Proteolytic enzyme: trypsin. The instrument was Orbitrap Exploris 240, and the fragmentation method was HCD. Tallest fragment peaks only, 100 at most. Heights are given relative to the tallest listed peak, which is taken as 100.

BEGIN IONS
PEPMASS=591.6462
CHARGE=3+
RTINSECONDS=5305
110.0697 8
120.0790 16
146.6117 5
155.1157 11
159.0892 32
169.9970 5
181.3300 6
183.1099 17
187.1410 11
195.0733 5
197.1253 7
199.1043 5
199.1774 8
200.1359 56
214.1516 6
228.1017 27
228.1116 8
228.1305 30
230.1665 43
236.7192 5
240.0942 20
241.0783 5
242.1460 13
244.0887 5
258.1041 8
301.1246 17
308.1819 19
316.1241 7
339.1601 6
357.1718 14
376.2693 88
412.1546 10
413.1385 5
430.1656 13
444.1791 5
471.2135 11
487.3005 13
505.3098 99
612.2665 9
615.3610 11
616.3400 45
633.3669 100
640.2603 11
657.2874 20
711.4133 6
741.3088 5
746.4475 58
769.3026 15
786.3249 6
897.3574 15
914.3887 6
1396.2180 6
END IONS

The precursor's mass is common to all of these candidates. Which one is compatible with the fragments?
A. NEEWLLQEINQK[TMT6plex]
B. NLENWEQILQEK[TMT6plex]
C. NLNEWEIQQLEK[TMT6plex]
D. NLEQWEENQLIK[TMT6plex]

B: NLENWEQILQEK[TMT6plex].

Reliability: highly likely
Assigned peaks: 376.2693 y1 | 505.3098 y2 | 633.3669 y3 | 746.4475 y4 | 228.1305 b2 | 357.1718 b3 | 471.2135 b4 | 657.2874 b5 | 786.3249 b6 | 914.3887 b7 | 487.3005 y2-H2O | 615.3610 y3-H2O | 616.3400 y3-NH3 | 308.1819 y3-H2O++ | 339.1601 b3-H2O | 640.2603 b5-NH3 | 769.3026 b6-NH3 | 897.3574 b7-NH3 | 200.1359 a2 | 214.1516 int. QI-CO | 240.0942 int. EQ-H2O | 242.1460 int. QI | 244.0887 int. EN | 258.1041 int. EQ | 301.1246 int. NW | 316.1241 int. WE | 412.1546 int. ENW-H2O | 430.1656 int. ENW | 444.1791 int. WEQ | 159.0892 immonium W | 230.1665 intact tag